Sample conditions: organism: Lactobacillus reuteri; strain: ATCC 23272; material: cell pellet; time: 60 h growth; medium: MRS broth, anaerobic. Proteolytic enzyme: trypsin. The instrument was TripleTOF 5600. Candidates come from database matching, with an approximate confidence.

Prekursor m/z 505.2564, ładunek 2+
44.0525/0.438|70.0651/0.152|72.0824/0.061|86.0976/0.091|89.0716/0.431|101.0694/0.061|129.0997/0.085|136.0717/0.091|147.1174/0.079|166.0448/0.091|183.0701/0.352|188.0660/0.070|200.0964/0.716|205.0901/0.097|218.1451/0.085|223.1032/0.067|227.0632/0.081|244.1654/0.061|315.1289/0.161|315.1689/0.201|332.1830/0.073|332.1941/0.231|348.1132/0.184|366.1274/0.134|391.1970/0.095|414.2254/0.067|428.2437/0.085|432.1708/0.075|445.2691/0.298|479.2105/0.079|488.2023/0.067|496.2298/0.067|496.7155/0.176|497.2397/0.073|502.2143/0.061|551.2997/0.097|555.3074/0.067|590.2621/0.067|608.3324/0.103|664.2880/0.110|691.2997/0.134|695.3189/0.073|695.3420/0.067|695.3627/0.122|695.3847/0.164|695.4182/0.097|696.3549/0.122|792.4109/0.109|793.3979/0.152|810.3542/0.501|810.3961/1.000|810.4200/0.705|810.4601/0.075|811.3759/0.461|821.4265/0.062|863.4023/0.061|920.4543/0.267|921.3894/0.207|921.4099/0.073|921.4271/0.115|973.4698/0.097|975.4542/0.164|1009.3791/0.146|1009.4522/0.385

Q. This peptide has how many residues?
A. Residue count: 9.

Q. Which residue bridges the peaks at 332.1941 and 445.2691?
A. That is a gap of 113.0750, so it matches leucine or isoleucine (L/I) (residue mass 113.0841).

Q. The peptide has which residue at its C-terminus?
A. The residue is lysine (K).

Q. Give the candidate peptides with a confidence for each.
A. AQDSYLNAK (firm, 99%)

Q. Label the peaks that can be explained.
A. 147.1174 (y1); 218.1451 (y2); 332.1941 (y3); 445.2691 (y4); 608.3324 (y5); 695.3627 (y6); 810.3961 (y7); 200.0964 (b2); 315.1289 (b3); 863.4023 (b8); 129.0997 (y1-H2O); 315.1689 (y3-NH3); 428.2437 (y4-NH3); 792.4109 (y7-H2O); 793.3979 (y7-NH3); 920.4543 (y8-H2O); 921.4271 (y8-NH3); 183.0701 (b2-NH3); 496.2298 (parent-H2O++); 496.7155 (parent-NH3++); 348.1132 (internal-DSY-H2O); 366.1274 (internal-DSY); 391.1970 (internal-YLN); 479.2105 (internal-DSYL); 86.0976 (immonium L/I); 101.0694 (immonium Q); 136.0717 (immonium Y)

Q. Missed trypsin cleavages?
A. No.

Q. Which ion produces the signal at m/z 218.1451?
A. That's y2 at m/z 218.1451, in other words the last 2 residues (AK), charge 1+.

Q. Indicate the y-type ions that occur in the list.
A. y1, y2, y3, y4, y5, y6 and y7.

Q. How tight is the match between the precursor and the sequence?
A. Against the calculated m/z of 505.2511, the error is +10.5 ppm.